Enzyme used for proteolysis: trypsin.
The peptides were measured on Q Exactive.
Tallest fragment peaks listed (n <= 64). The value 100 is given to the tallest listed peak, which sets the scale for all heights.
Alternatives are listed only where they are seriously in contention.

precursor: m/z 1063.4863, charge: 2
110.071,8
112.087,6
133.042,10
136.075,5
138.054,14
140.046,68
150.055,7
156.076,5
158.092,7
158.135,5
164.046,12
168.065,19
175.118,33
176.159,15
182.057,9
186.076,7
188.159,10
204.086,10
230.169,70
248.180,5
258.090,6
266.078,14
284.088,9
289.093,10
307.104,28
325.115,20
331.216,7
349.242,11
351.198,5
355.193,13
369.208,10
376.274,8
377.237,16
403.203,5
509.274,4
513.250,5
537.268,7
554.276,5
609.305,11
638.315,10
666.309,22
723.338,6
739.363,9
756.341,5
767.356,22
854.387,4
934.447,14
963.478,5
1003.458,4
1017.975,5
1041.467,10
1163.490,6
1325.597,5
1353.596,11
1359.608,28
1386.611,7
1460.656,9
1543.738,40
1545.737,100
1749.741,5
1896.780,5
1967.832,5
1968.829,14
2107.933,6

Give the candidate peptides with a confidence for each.
(+229.16)-FC(+57.02)ETPVC(+57.02)TEPC(+57.02)LNGGR 0.99

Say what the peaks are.
- 112.087: Imm-R-NH3
- 133.042: Imm-C(cam)
- 158.092: y1-NH3
- 175.118: y1
- 230.169: cleaved tag
- 349.242: a1
- 377.237: b1
- 403.203: y4
- 509.274: a2
- 537.268: b2
- 638.315: a3
- 666.309: b3
- 739.363: a4
- 756.341: y7-NH3
- 767.356: b4
- 963.478: b6
- 1003.458: y9
- 1163.490: y10
- 1325.597: a9
- 1353.596: b9
- 1359.608: y12
- 1460.656: y13
- 1749.741: y15

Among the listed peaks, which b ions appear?
b1, b2, b3, b4, b6 and b9.

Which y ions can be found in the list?
y1, y4, y9, y10, y12, y13 and y15.

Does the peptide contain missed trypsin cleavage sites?
Count: 0.

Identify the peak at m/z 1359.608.
The peak at m/z 1359.608 is y12: the last 12 residues (PVCTEPCLNGGR), charge 1+.